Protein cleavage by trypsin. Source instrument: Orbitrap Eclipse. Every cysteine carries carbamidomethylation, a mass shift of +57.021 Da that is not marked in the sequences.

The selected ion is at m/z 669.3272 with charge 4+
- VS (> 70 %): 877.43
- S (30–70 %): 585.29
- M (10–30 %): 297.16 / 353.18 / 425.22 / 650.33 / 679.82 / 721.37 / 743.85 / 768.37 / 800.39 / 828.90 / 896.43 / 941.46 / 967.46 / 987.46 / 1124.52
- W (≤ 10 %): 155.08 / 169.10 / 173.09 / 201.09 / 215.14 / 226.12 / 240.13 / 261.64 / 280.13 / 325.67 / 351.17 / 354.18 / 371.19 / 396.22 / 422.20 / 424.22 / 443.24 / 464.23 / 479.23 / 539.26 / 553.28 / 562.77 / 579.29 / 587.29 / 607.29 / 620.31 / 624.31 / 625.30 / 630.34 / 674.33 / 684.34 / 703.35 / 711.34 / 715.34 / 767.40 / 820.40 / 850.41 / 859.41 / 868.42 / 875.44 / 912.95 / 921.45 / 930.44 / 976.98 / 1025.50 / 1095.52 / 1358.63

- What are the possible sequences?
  {"EAPAAGAGPAGAPGLGAPHHGAGQSGSGGPGR": "99%"}

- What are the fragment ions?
  155.08 int. GP, 169.10 int. AP, 173.09 a2, 201.09 b2, 226.12 int. AGP, 240.13 int. APA, 280.13 b3-H2O, 297.16 int. PAAG, 351.17 b4-H2O, 396.22 int. PGLGA, 422.20 b5-H2O, 425.22 int. PAAGAG, 443.24 y5, 479.23 b6-H2O, 562.77 y13++, 585.29 y20+++, 587.29 y7, 607.29 b8-H2O, 625.30 b8, 674.33 y8, 679.82 y15++, 715.34 y16++, 743.85 y17++, 800.39 y18++, 828.90 y19++, 850.41 b11, 859.41 y10, 868.42 y20-H2O++, 877.43 y20++, 912.95 y21++, 921.45 b12, 930.44 y11, 941.46 y22++, 976.98 y23++, 987.46 y12, 1025.50 y24++, 1124.52 y13, 1358.63 y15

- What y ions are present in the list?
  y5, y7, y8, y10, y11, y12, y13, y15, y16, y17, y18, y19, y20, y21, y22, y23 and y24.

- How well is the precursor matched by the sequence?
  m/z (calc) = 669.3262; error = +1.5 ppm.